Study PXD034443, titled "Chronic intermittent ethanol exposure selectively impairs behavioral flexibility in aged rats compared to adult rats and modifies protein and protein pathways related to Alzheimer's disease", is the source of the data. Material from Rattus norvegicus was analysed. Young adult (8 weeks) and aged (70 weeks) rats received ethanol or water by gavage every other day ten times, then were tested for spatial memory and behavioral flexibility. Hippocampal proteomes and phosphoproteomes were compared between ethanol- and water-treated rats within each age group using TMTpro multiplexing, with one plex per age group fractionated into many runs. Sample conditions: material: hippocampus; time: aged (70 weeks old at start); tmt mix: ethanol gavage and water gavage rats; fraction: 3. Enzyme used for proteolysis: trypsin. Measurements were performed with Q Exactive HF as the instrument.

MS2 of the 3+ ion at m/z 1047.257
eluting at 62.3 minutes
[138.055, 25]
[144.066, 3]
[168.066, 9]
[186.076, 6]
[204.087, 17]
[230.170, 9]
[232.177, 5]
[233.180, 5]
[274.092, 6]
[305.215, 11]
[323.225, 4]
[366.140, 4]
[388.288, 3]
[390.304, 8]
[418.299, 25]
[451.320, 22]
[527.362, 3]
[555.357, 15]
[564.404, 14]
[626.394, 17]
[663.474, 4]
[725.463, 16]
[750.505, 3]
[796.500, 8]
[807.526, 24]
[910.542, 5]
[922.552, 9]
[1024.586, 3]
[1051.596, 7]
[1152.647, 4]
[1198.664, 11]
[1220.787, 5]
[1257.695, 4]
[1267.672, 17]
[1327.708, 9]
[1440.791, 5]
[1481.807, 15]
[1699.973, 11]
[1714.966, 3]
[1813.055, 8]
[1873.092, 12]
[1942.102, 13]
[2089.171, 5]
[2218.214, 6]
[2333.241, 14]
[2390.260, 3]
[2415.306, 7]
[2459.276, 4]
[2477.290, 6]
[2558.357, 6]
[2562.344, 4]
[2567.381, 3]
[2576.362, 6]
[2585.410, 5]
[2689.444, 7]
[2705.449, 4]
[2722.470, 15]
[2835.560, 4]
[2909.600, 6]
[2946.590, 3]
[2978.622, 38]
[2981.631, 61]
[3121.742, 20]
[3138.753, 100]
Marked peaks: y1 +K[TMTpro] = 451.320, y2 +L = 564.404, y3 +V = 663.474, y4 +S = 750.505, y5 +G = 807.526, y6 +D = 922.552, y7 +E = 1051.596, y8 +F = 1198.664, y9 +E = 1327.708, y10 +L = 1440.791, y11 +K[TMTpro] = 1873.092, y16 = 2415.306, y17²⁺ +V = 1257.695, y18 +A = 2585.410, y19 +H = 2722.470, b1 +[TMTpro]-I = 418.299, b2 +H = 555.357, b3 +A = 626.394, b4 +V = 725.463, b5 +A = 796.500, b6 +N = 910.542, b7 +N = 1024.586, b8 +Q = 1152.647, b9 +D = 1267.672, b10 +K[TMTpro] = 1699.973, b11 +L = 1813.055, b12 +E = 1942.102, b13 +F = 2089.171, b14 +E = 2218.214, b15 +D = 2333.241, b16 +G = 2390.260, b17 +S = 2477.290, b18 +V = 2576.362, b19 +L = 2689.444, y18-H2O = 2567.381, y19-NH3 = 2705.449, b17-H2O = 2459.276, b18-H2O = 2558.357, a1 = 390.304, a2 = 527.362, cleaved tag = 305.215
Match: [TMTpro]-IHAVANNQDK[TMTpro]LEFEDGSVLK[TMTpro]
Confidence: very strong, 99%
Calculated mass: 3138.7495 Da | Intensity explained: 52% | Bond coverage: 19 of 19 | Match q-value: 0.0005 | Protein match: Ubiquitin carboxyl-terminal hydrolase isozyme L1 (Uchl1, Q00981) | Protein's organism: Rattus norvegicus | Neutral mass: 3138.749 Da | Cleavage: one end was not made by the enzyme | Order not shown by the fragments: none